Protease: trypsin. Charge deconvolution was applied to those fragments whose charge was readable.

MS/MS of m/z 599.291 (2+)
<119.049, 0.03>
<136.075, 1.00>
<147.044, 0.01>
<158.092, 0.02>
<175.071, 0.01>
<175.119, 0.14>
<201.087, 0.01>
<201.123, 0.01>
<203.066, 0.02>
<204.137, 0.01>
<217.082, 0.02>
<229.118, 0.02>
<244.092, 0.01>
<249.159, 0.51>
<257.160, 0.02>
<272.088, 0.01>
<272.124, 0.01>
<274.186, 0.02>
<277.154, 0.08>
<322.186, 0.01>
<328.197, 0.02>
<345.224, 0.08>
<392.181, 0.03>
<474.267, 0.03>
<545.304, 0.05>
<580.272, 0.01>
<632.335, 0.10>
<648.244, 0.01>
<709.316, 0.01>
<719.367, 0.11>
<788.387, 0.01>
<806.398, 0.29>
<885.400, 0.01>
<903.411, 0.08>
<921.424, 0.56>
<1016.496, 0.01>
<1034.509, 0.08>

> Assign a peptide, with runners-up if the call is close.
YLDSSSAEAVR
Confidence: firm

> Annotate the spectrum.
immonium Y 136.075
y9+ 921.424
a2+ 249.159
y8+ 806.398
y1+ 175.119
y7+ 719.367
y6+ 632.335
y10+ 1034.509
y3+ 345.224
b2+ 277.154
y9-H2O+ 903.411
y5+ 545.304
b3+ 392.181
y4+ 474.267
y2-NH3+ 257.160
internal-LD 229.118
internal-DS 203.066
y3-NH3+ 328.197
y1-NH3+ 158.092
y2+ 274.186
internal-AE 201.087
y8-H2O+ 788.387
y10-H2O+ 1016.496
internal-LD-CO 201.123
internal-SS 175.071
internal-AEA 272.124

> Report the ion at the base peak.
The ion observed at m/z 136.075 is immonium Y. It represents the immonium ion of tyrosine.

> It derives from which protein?
Cullin-2 (LOC118280437, A0A9R0DJH9, Spodoptera frugiperda), residues 268 to 278 (other genes whose proteins hold it: 1).